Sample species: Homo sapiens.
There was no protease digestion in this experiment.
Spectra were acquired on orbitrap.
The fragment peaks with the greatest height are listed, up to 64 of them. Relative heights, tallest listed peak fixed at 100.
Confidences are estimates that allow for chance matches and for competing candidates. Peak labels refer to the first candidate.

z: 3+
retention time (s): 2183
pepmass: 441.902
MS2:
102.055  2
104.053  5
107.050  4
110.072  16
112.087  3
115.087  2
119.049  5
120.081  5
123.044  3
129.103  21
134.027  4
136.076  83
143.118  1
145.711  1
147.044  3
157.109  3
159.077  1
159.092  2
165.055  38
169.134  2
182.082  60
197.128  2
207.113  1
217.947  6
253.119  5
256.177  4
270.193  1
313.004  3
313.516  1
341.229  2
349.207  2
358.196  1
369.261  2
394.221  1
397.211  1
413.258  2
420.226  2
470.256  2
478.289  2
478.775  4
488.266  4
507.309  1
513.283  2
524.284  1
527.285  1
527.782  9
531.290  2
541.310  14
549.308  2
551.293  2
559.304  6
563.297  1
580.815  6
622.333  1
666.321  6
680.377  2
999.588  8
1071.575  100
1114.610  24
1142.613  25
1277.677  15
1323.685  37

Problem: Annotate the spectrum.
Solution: 182.082 = y1 +Y, 253.119 = y2 +A, 256.177 = b2 +RV, 369.261 = b3 +L, 541.310 = b5 +GD, 349.207 = b6^2 +R, 413.258 = b7^2 +K, 478.775 = b8^2 +M, 1071.575 = b9 +D, 1142.613 = b10 +A, 120.081 = b2-NH3^2, 524.284 = b5-NH3, 527.285 = b9-H2O^2, 527.782 = b9-NH3^2, 563.297 = b10-NH3^2, 1114.610 = a10, 1323.685 = prec, 104.053 = immonium M, 112.087 = immonium R-NH3, 136.076 = immonium Y

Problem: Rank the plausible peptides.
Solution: RVLGDRKMDAY (almost certain)

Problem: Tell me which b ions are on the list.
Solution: b2, b3, b5, b6, b7, b8, b9 and b10.